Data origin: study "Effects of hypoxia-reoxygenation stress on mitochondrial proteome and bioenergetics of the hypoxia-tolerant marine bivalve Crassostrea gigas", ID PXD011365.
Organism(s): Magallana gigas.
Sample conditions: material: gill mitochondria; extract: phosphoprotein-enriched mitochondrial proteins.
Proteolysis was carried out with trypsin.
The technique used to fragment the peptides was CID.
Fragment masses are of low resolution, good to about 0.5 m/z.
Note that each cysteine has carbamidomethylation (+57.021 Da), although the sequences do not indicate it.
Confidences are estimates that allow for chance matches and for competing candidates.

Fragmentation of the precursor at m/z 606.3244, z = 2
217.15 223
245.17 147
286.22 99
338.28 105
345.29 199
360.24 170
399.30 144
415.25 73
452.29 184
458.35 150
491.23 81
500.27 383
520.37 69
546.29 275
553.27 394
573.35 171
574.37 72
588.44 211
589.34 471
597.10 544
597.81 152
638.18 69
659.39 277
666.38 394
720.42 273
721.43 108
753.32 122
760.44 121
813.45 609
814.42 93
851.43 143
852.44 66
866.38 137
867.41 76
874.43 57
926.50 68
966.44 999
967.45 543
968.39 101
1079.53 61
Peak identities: 338.28 y2; 452.29 y3; 553.27 y4; 666.38 y5; 813.45 y6; 926.50 y7; 520.37 y8 2+; 286.22 b3; 399.30 b4; 546.29 b5; 659.39 b6; 760.44 b7; 874.43 b8; 597.10 precursor-H2O 2+; 814.42 y6 isotope
Peptide candidates:
1. GDLLFLTNYR (confidence 0.99)
Molecular formula: C56H86N14O16
Calculated monoisotopic mass: 1210.6346 Da
Precursor mass error: -0.3 ppm
Intensity explained: 40%
Observed mass: 1210.634 Da